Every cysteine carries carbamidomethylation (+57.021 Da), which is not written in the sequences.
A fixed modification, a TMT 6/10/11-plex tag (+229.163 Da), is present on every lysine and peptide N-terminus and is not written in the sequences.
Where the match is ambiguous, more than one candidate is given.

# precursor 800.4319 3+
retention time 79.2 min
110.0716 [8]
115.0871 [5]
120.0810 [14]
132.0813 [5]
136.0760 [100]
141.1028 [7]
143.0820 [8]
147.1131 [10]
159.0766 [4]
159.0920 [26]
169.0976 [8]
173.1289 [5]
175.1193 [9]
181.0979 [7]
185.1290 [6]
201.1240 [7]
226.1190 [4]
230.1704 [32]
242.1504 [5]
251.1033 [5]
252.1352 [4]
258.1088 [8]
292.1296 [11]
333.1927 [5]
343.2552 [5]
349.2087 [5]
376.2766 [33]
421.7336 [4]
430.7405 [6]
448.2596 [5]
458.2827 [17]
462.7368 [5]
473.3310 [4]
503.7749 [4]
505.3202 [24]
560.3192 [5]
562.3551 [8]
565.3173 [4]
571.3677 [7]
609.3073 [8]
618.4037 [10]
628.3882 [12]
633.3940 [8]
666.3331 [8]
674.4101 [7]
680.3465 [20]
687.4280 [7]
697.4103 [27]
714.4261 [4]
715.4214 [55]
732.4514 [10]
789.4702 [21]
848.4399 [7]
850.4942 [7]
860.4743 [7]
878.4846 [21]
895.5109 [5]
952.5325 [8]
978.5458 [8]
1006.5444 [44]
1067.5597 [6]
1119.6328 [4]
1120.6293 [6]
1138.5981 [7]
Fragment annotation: y1 = 376.2766 | y2 = 505.3202 | y3 = 618.4037 | y4 = 732.4514 | y5 = 789.4702 | y6 = 952.5325 | y7 = 1067.5597 | y8 = 1138.5981 | b1 = 343.2552 | b2 = 458.2827 | b3 = 571.3677 | b4 = 628.3882 | b5 = 715.4214 | b6 = 878.4846 | b7 = 1006.5444 | b8 = 1119.6328 | b5-18 = 697.4103 | b6-18 = 860.4743 | a5 = 687.4280 | a6 = 850.4942 | a7 = 978.5458 | int(AA-28) = 115.0871 | int(AA) = 143.0820 | int(LA) = 185.1290 | int(QL) = 242.1504 | int(SY) = 251.1033 | int(AAD) = 258.1088 | int(YQ) = 292.1296 | imm Y = 136.0760 | whole tag = 230.1704 | b8 iso1 = 1120.6293
What it could be:
1) LDLGSYQLAAADYGNLEK, probability 0.99
Formula: C102[13C]8H173N23[15N]2O34
Calculated mass: 2398.2786 Da
Error: -2.0 ppm
Cleavages seen: 16 of 17
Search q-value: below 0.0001
Precursor neutral mass: 2398.274 Da
Residues whose order the peaks leave open: none

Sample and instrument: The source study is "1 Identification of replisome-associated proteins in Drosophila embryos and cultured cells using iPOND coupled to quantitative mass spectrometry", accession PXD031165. Species sampled: Drosophila melanogaster. The sample: extract: iPOND streptavidin pull-down of EdU-labelled nascent chromatin; multiplexed conditions: EdU pulse and thymidine chase replicates. The proteins underwent trypsin digestion. Fragment ions were generated by HCD.